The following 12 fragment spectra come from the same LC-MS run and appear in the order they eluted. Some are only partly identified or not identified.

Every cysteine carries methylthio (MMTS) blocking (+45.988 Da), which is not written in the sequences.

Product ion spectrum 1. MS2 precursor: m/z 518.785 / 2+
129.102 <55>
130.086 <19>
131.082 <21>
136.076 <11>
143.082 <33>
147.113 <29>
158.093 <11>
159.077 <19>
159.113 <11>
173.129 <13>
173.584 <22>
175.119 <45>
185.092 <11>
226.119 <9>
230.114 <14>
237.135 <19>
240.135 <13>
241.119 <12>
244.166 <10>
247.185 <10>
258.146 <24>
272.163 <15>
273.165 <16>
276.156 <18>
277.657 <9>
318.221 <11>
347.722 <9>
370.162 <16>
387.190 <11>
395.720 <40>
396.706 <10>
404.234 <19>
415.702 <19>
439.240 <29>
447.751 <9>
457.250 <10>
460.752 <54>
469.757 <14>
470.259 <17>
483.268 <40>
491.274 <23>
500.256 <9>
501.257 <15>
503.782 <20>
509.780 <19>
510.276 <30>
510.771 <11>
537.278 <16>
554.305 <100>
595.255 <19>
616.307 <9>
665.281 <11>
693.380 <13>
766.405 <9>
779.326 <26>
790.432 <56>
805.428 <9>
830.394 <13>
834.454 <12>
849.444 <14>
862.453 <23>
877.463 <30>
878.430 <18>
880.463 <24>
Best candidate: AASPRPPQGR
Probability: 99%
Chemical formula: C43H73N17O13 | Intensity explained: 48%
Labelled peaks:
y1	175.119
y4	457.250
y5	554.305
y5^2	277.657
y7^2	404.234
y8^2	447.751
b2	143.082
b3	230.114
b5	483.268
b8	805.428
b9	862.453
y1-NH3	158.093
y5-NH3	537.278
y6-NH3	693.380
y7-NH3	790.432
y7-NH3^2	395.720
y8-NH3	877.463
y8-NH3^2	439.240
a9	834.454
prec-H2O^2	509.780
prec-NH3^2	510.276
int AS-CO	131.082
int AS	159.077
int SP	185.092
int PQ	226.119

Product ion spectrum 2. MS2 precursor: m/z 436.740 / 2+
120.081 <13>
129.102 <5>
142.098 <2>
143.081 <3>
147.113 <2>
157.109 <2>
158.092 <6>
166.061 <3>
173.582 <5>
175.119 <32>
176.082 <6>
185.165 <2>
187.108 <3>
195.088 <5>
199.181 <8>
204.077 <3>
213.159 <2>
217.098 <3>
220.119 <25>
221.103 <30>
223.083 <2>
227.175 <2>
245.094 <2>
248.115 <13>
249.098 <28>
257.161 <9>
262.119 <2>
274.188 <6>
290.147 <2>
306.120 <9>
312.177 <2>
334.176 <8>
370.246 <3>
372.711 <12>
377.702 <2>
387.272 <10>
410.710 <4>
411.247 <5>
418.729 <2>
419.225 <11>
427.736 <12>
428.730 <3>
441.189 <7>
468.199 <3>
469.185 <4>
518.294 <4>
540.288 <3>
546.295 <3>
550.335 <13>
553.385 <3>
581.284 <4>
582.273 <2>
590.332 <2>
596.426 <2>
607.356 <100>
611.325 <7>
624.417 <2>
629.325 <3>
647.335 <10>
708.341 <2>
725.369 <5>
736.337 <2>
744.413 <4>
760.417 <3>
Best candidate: QHGYIVR
Probability: 99%
Chemical formula: C39H61N13O10 | Intensity explained: 58%
Labelled peaks:
y1	175.119
y2	274.188
y3	387.272
y4	550.335
y5	607.356
y6	744.413
y6^2	372.711
y1-H2O	157.109
y1-NH3	158.092
y2-NH3	257.161
y3-NH3	370.246
y5-NH3	590.332
b2-H2O	248.115
b2-NH3	249.098
b3-NH3	306.120
b4-H2O	468.199
b4-NH3	469.185
b5-H2O	581.284
prec-H2O^2	427.736
int IV-CO	185.165
int HG	195.088
int IV	213.159
int GYI	334.176

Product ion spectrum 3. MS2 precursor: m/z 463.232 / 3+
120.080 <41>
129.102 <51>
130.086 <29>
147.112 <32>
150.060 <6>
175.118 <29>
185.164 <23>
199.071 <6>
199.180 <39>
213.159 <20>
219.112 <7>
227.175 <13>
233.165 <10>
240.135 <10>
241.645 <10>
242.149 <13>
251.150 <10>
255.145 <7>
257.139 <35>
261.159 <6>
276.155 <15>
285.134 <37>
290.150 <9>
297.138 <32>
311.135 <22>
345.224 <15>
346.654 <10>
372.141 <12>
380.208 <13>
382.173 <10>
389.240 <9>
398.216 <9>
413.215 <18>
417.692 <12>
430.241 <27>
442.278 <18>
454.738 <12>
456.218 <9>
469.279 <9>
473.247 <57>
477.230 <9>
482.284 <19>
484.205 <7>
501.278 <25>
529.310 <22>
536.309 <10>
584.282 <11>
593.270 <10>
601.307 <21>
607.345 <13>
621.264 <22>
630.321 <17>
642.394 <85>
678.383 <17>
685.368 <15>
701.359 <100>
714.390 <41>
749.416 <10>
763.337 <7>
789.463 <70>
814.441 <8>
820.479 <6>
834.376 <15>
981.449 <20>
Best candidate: EN(deam)KEHAAAFIEK
Probability: 95%
Chemical formula: C61H94N16O21 | Intensity explained: 27%
Labelled peaks:
y1	147.112
y2	276.155
y3	389.240
y4	536.309
y5	607.345
y6	678.383
y7	749.416
y1-H2O	129.102
y1-NH3	130.086
b4-H2O	484.205
b5-H2O	621.264
b5-H2O^2	311.135
b6-H2O^2	346.654
b7-H2O	763.337
b7-H2O^2	382.173
b8-H2O	834.376
b8-H2O^2	417.692
b9-H2O	981.449
int AAF	290.150
F immonium	120.080

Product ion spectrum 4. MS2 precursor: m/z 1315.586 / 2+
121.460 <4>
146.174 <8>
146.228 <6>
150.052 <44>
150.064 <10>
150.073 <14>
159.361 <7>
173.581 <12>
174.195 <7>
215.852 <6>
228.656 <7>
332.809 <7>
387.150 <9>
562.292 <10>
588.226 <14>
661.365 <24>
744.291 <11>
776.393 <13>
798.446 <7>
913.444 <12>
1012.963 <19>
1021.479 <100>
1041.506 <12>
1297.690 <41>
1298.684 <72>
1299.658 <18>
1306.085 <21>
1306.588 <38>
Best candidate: TGQGEDPSSDELDKEQHDVTNATR with an M+1 precursor
Probability: 90%
Chemical formula: C104H165N33O47 | Intensity explained: 49%
Labelled peaks:
y5	562.292
y6	661.365
y7	776.393
y8	913.444
y9	1041.506
y18^2	1021.479
b6	588.226
y18-NH3^2	1012.963
prec-H2O^2	1306.085
prec-NH3^2	1306.588
int DPSS	387.150

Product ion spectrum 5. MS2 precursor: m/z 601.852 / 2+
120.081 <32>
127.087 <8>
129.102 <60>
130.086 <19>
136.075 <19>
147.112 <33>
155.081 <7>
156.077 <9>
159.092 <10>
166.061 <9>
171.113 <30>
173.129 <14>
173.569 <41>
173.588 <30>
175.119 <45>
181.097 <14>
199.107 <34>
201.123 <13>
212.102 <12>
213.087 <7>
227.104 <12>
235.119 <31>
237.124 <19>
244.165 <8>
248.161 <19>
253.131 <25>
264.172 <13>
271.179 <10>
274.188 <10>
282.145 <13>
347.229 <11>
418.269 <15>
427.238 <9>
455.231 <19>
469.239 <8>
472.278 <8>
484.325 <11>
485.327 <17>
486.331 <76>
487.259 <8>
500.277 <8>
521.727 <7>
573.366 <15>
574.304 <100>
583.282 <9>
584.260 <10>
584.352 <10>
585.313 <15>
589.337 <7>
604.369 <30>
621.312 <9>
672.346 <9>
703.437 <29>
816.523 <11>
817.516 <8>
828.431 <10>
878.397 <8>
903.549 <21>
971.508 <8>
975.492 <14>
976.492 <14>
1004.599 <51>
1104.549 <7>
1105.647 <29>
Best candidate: PTTSLVSVAVTK
Probability: 99%
Chemical formula: C53H95N13O18 | Intensity explained: 35%
Labelled peaks:
y1	147.112
y2	248.161
y3	347.229
y4	418.269
y6	604.369
y7	703.437
y8	816.523
y9	903.549
y10	1004.599
y11	1105.647
b2	199.107
b5	500.277
y1-H2O	129.102
y1-NH3	130.086
b2-H2O	181.097
b3-H2O	282.145
a2	171.113
a5	472.278

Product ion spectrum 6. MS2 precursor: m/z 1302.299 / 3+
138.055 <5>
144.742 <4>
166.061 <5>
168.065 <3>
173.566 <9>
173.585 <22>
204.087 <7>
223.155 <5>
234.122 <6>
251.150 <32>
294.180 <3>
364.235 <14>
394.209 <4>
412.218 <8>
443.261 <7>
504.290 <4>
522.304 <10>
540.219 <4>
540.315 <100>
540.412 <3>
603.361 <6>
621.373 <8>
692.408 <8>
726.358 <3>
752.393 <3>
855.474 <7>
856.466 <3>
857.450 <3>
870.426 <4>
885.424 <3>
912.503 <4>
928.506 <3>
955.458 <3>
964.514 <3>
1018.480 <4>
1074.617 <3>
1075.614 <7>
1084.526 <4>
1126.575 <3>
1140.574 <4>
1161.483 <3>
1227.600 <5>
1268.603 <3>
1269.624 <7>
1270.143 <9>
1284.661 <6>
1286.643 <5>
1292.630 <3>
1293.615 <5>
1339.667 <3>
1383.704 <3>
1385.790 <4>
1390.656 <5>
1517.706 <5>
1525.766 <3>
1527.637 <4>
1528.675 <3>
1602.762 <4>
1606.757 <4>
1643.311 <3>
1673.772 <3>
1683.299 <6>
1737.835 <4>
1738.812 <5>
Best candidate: LHLGTVAYGLDSMDEVQSHIFSIYTQQSQDPPAQK with an M+1 precursor
Probability: 85%
Chemical formula: C172H263N45O57S | Intensity explained: 55%
Labelled peaks:
y4	443.261
y5	540.315
y8	870.426
y11	1227.600
y12	1390.656
y15	1737.835
y28^2	1606.757
b2	251.150
b3	364.235
b5	522.304
b6	621.373
b7	692.408
b8	855.474
b9	912.503
b15	1602.762
y30-NH3^2	1683.299
b5-H2O	504.290
b6-H2O	603.361
b19-H2O^2	1018.480
b30-H2O^2	1673.772
a2	223.155
int PPAQ	394.209

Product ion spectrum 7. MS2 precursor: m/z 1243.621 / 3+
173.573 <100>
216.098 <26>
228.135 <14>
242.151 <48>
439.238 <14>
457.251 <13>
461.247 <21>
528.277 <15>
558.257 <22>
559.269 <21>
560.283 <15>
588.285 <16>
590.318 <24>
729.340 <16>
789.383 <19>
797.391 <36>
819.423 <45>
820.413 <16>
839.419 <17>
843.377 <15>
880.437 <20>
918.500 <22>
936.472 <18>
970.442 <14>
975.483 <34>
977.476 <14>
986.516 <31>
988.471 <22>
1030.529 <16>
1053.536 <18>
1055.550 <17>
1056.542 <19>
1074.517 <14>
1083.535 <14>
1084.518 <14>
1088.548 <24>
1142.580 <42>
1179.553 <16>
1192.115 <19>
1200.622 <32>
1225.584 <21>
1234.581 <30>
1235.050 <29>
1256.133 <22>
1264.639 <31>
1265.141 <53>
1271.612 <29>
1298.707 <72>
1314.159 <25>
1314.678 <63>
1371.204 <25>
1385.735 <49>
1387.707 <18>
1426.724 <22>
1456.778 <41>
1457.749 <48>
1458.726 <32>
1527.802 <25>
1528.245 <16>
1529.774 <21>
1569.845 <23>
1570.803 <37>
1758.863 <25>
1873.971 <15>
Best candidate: LQSQMSGQQLVEQSN(deam)VVLSTLWESHVTQSQVEK
Probability: 75%
Other contenders: LQSQMSGQQLVEQ(deam)SNVVLSTLWESHVTQSQVEK (prob. 15%)
The fragments leave the site open.
Labelled peaks under the best match:
y5	590.318
y7	819.423
y8	918.500
y9	1055.550
y9^2	528.277
y10	1142.580
y11	1271.612
y12^2	729.340
y13	1570.803
y16^2	936.472
y22^2	1265.141
y23^2	1314.678
y24^2	1371.204
y27^2	1527.802
b2	242.151
b4	457.251
b5	588.285
b9	988.471
b11	1200.622
b16	1758.863
y21-NH3^2	1192.115
y22-H2O^2	1256.133
y25-NH3^2	1426.724
b4-H2O	439.238
b8-NH3	843.377
b9-H2O	970.442
b10-H2O	1083.535
b10-NH3	1084.518
int QS	216.098
int QV	228.135

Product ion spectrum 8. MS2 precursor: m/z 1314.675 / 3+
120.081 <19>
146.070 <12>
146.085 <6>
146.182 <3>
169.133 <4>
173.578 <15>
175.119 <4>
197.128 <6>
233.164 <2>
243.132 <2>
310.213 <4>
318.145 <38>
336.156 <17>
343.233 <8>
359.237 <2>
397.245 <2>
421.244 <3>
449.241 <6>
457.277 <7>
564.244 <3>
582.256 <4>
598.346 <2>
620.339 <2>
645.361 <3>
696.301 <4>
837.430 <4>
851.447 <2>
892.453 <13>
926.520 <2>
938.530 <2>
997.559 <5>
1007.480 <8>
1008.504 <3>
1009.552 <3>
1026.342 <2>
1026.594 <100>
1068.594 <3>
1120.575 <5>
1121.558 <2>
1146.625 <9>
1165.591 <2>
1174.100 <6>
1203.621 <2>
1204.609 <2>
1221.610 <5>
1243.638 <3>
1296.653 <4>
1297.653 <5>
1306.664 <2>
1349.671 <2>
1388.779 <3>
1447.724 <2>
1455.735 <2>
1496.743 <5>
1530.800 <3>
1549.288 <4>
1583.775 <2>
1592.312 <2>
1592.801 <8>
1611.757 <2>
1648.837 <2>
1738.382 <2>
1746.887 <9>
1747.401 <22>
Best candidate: STFLPVLSSVQN(deam)LAHPPEVVLTDFQTLDGSQYNPVK
Probability: 60%
Other contenders: STFLPVLSSVQ(deam)NLAHPPEVVLTDFQTLDGSQYNPVK (prob. 20%)
The fragments leave the site open.
Labelled peaks under the best match:
y3	343.233
y4	457.277
y5	620.339
y8	892.453
y9	1007.480
y10	1120.575
y11	1221.610
y12	1349.671
y13	1496.743
y14	1611.757
y21^2	1174.100
y28^2	1549.288
y29^2	1592.801
y32^2	1747.401
b3	336.156
b4	449.241
b6	645.361
y21-NH3^2	1165.591
y26-NH3^2	1447.724
y29-H2O^2	1583.775
y32-H2O^2	1738.382
b3-H2O	318.145
a4	421.244
int PV-CO	169.133
int PV	197.128
int LPV	310.213
int PVLS	397.245
F immonium	120.081

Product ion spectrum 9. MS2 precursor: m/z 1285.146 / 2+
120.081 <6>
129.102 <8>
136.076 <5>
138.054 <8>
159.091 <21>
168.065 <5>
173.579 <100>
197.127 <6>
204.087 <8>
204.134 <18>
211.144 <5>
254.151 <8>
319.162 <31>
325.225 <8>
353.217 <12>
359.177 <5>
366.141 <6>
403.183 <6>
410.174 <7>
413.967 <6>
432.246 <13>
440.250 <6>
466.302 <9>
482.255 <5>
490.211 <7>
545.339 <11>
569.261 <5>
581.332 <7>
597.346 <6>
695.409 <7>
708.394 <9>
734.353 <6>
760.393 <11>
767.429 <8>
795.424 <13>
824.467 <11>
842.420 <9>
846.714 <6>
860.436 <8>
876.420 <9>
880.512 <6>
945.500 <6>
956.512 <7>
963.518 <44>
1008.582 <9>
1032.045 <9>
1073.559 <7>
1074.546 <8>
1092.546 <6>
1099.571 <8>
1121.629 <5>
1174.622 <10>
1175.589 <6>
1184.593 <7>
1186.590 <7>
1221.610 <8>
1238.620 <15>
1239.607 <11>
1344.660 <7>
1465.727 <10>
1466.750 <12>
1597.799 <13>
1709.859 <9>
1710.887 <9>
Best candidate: FSWSPVGVLMNIM(ox)QPASYLLN(deam)GK
Probability: 90%
Chemical formula: C118H181N27O33S2 | Intensity explained: 45%
Labelled peaks:
y2	204.134
y3	319.162
y4	432.246
y5	545.339
y6	708.394
y7	795.424
y9	963.518
y11	1238.620
y13	1465.727
y15	1709.859
b8	860.436
y1-H2O	129.102
y9-H2O	945.500
y10-H2O	1073.559
y10-NH3	1074.546
b3-H2O	403.183
b4-H2O	490.211
b8-H2O	842.420
int PVG	254.151
int PVGV	353.217
int LMN	359.177
int PVGVL	466.302
int PVGVLM	597.346
F immonium	120.081
Y immonium	136.076
W immonium	159.091

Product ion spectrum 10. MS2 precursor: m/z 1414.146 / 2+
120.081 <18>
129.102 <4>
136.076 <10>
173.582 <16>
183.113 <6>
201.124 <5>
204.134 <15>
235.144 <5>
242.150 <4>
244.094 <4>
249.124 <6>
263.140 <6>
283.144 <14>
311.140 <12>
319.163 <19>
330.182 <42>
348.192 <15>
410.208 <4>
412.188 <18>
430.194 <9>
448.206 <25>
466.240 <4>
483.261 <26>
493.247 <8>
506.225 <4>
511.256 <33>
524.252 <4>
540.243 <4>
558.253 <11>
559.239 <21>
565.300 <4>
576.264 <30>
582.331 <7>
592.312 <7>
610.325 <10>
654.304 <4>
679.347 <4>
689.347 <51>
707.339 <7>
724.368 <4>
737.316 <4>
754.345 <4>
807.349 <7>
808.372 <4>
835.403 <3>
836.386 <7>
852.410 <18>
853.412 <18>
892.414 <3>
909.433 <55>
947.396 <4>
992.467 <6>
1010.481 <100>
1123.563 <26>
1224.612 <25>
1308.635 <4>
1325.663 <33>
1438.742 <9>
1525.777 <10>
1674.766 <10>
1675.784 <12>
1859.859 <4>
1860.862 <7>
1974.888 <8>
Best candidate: VTFYVNEN(deam)GQCSLTTITGYLQEDGK
Probability: 90%
Other contenders: VTFYVNENGQCSLTTITGYLQEDGK with an M+1 precursor (prob. 5%)
Chemical formula: C122H187N29O44S2 | Intensity explained: 94%
Labelled peaks under the best match:
y2	204.134
y3	319.163
y4	448.206
y5	576.264
y6	689.347
y7	852.410
y8	909.433
y9	1010.481
y10	1123.563
y11	1224.612
y12	1325.663
y13	1438.742
y14	1525.777
y15	1674.766
y17	1859.859
y18	1974.888
b2	201.124
b3	348.192
b4	511.256
b5	610.325
b6	724.368
b7	853.412
y1-H2O	129.102
y4-H2O	430.194
y5-H2O	558.253
y5-NH3	559.239
y8-NH3	892.414
y9-H2O	992.467
y12-NH3	1308.635
b2-H2O	183.113
b3-H2O	330.182
b4-H2O	493.247
b5-H2O	592.312
b6-NH3	707.339
b7-H2O	835.403
b7-NH3	836.386
a4	483.261
a5	582.331
int YV-CO	235.144
int LQ	242.150
int NE	244.094
int TF	249.124
int YV	263.140
int FY-CO	283.144
int FY	311.140
int FYV	410.208
int TFY	412.188
int YVNE	506.225
int FYVN	524.252
F immonium	120.081
Y immonium	136.076
y15 iso1	1675.784
y17 iso1	1860.862

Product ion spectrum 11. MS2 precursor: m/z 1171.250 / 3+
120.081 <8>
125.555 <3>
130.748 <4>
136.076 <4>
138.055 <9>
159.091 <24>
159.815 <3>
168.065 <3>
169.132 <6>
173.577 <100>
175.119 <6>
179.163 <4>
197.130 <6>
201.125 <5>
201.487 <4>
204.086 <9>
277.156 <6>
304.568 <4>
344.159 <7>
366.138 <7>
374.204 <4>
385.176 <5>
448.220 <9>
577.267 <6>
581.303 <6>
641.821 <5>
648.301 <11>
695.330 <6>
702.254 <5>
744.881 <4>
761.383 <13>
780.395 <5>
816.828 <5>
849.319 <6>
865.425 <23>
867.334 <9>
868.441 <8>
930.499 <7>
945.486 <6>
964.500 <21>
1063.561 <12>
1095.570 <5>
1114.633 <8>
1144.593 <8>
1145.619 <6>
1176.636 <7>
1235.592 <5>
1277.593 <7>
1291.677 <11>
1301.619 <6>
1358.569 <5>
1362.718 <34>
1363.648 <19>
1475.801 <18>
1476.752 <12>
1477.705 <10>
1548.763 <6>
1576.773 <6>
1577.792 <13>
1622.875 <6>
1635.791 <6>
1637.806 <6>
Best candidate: YIPVPSAESLSPYTAWISAISDTDALLAEWDK with an M+2 precursor
Probability: 90%
Chemical formula: C162H241N35O52 | Intensity explained: 25%
Labelled peaks:
y3	448.220
y4	577.267
y5	648.301
y6	761.383
y8	945.486
y10^2	581.303
y12	1363.648
b2	277.156
b3	374.204
b11	1144.593
b15	1576.773
y16-H2O^2	865.425
int PSAE	385.176
Y immonium	136.076
W immonium	159.091

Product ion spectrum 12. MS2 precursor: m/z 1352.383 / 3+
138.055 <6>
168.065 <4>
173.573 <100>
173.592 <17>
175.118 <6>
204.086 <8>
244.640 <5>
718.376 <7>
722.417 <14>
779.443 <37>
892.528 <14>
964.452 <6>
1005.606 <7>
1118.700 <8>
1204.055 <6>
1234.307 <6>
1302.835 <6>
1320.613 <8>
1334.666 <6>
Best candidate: DLFTQLDMDQLLGPEWDLYLMTIIALLLGTVIAYR with an M+1 precursor
Probability: 90%
Chemical formula: C189H297N41O53S2 | Intensity explained: 41%
Labelled peaks:
y1	175.118
y6	722.417
y7	779.443
y8	892.528
y9	1005.606
y10	1118.700
y12	1302.835
b6	718.376
b8	964.452
b11	1320.613

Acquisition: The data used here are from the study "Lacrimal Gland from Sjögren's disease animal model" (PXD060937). Organism: Mus musculus. Lacrimal glands lysed in 8 M urea buffer, sonicated; 200 µg protein digested with trypsin/Lys-C on S-Trap; nanoLC (C18, 120 min gradient) on Orbitrap Fusion, DDA top-20 HCD, label-free quantitation. Sample conditions: material: lacrimal gland; strain: BALB/c; health: healthy control; time: 38 weeks of age; extract: urea lysate, S-Trap tryptic digest. enzyme=trypsin. For these measurements the instrument was Orbitrap Fusion ETD and fragmentation was done by HCD.